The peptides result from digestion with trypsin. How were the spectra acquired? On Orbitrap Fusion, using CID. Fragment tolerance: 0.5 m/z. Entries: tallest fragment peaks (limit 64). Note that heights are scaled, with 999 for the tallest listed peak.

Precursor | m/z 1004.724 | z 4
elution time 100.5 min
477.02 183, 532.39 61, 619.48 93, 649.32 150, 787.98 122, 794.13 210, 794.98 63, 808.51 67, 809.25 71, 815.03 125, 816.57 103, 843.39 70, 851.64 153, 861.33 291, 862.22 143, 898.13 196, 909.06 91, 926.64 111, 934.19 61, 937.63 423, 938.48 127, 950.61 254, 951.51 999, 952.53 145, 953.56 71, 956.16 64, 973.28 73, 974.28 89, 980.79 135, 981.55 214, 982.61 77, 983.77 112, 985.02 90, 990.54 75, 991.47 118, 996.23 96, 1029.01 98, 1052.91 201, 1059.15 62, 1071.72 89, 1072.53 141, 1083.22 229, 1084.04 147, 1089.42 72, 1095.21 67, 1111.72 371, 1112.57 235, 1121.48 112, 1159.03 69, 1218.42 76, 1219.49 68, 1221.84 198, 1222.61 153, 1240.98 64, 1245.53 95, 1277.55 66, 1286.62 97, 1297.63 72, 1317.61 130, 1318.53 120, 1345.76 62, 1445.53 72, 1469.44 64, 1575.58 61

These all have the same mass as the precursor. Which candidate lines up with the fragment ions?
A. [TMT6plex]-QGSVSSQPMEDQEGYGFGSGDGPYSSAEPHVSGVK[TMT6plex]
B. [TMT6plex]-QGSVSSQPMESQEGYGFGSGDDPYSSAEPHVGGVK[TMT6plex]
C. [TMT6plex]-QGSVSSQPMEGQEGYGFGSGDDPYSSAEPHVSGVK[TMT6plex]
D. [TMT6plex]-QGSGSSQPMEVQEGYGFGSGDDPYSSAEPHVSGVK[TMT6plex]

Pick D, [TMT6plex]-QGSGSSQPMEVQEGYGFGSGDDPYSSAEPHVSGVK[TMT6plex]. Matching the b and y ions to the spectrum gives 8 for A, 2 for B, 15 for C and 20 for D.

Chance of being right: 99%
Ion assignments: y3 +GVK[TMT6plex] at 532.39 | y4 +S at 619.48 | y7++ +PHV at 477.02 | y13++ at 794.13 | y14++ +D at 851.64 | y15++ +D at 909.06 | y16++ +G at 937.63 | y17++ +S at 980.79 | y19++ +FG at 1083.22 | y20++ +G at 1111.72 | y22++ +GY at 1221.84 | y22+++ at 815.03 | y29+++ at 1095.21 | b7 at 861.33 | b9 +PM at 1089.42 | b10 +E at 1218.42 | b11 +V at 1317.61 | b12 +Q at 1445.53 | b13++ +E at 787.98 | b14++ +G at 816.57 | b24++ at 1345.76 | b7-H2O at 843.39 | b7 iso1 at 862.22 | b10 iso1 at 1219.49 | b11 iso1 at 1318.53